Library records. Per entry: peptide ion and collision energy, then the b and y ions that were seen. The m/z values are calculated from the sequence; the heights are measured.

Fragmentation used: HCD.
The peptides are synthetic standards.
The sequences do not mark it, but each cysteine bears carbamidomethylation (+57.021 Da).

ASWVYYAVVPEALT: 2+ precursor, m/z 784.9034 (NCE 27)
120.066 (50) y1
233.150 (130) y2
304.187 (10) y3
345.156 (200) b3
444.224 (220) b4
530.282 (999) y5
607.287 (120) b5
629.350 (529) y6
728.419 (20) y7
770.351 (140) b6
799.456 (50) y8
841.388 (160) b7
940.456 (280) b8
962.519 (20) y9
1039.525 (210) b9
1125.583 (10) y10
1265.620 (10) b11
1336.657 (30) b12

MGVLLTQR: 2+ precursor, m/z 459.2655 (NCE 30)
175.119 (80) y1
189.069 (509) b2
288.138 (430) b3
303.178 (60) y2
315.700 (20) y5^2
401.222 (40) b4
404.225 (380) y3
517.309 (779) y4
630.393 (999) y5
729.462 (200) y6
786.483 (779) y7

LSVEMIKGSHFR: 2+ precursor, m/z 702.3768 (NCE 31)
175.119 (170) y1
201.123 (230) b2
300.192 (50) b3
322.187 (90) y2
366.201 (70) y6^2
422.743 (40) y7^2
429.234 (240) b4
459.246 (80) y3
488.263 (140) y8^2
546.278 (130) y4
552.785 (250) y9^2
560.275 (180) b5
602.319 (310) y10^2
603.300 (999) y5
615.321 (10) b11^2
645.835 (380) y11^2
673.359 (50) b6
731.395 (939) y6
801.454 (10) b7
844.479 (509) y7
858.475 (20) b8
945.507 (10) b9
975.519 (400) y8
1082.566 (20) b10
1104.562 (310) y9
1203.630 (80) y10
1229.635 (30) b11
1290.662 (30) y11

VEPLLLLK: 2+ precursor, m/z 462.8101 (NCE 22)
229.118 (529) b2
348.755 (639) y6^2
373.281 (10) y3
486.365 (20) y4
599.449 (10) y5
696.502 (999) y6
825.544 (30) y7

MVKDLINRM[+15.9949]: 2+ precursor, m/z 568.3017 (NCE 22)
166.053 (569) y1
231.116 (180) b2
322.154 (20) y2
359.211 (70) b3
436.197 (180) y3
453.247 (999) y7^2
474.238 (150) b4
485.779 (100) b8^2
502.781 (150) y8^2
549.281 (230) y4
587.322 (160) b5
662.365 (210) y5
700.406 (90) b6
777.392 (569) y6
905.487 (370) y7
1004.556 (40) y8

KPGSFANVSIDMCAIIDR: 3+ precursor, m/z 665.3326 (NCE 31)
175.119 (639) y1
290.146 (130) y2
374.195 (80) y6^2
403.230 (370) y3
444.732 (70) b9^2
516.314 (450) y4
517.277 (120) b5
558.788 (70) b11^2
587.351 (599) y5
702.357 (519) b7
747.382 (799) y6
801.425 (340) b8
878.422 (410) y7
888.457 (440) b9
993.449 (999) y8
1001.541 (160) b10
1106.533 (200) y9
1116.568 (440) b11
1193.565 (140) y10

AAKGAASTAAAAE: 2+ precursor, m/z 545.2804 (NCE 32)
143.081 (240) b2
148.060 (969) y1
219.098 (999) y2
290.135 (100) y3
328.198 (100) b4
329.680 (80) b8^2
365.198 (939) b9^2
399.235 (90) b5
400.717 (889) b10^2
436.235 (270) b11^2
470.272 (190) b6
557.304 (80) b7
658.352 (280) b8
729.389 (599) b9
800.426 (659) b10
871.463 (460) b11
942.500 (140) b12

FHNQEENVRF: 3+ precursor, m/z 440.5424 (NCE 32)
166.086 (260) y1
285.135 (729) b2
322.187 (400) y2
399.178 (390) b3
421.256 (440) y3
527.236 (330) b4
535.299 (999) y4
656.279 (140) b5
664.341 (529) y5

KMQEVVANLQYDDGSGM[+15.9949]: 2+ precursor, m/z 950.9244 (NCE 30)
166.053 (999) y1
223.075 (922) y2
310.107 (359) y3
367.128 (256) y4
388.201 (102) b3
482.155 (179) y5
517.244 (77) b4
597.182 (256) y6
616.312 (435) b5
715.381 (538) b6
760.245 (384) y7
786.418 (410) b7
900.461 (205) b8
1013.545 (230) b9
1141.603 (179) b10
1304.667 (128) b11

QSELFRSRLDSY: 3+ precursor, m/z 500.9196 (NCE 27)
182.081 (480) y1
216.098 (38) b2
269.113 (126) y2
448.733 (152) y7^2
458.225 (25) b4
522.267 (898) y8^2
559.309 (38) b9^2
578.809 (860) y9^2
616.823 (51) b10^2
643.330 (999) y10^2
660.339 (51) b11^2
686.846 (847) y11^2
740.357 (51) y6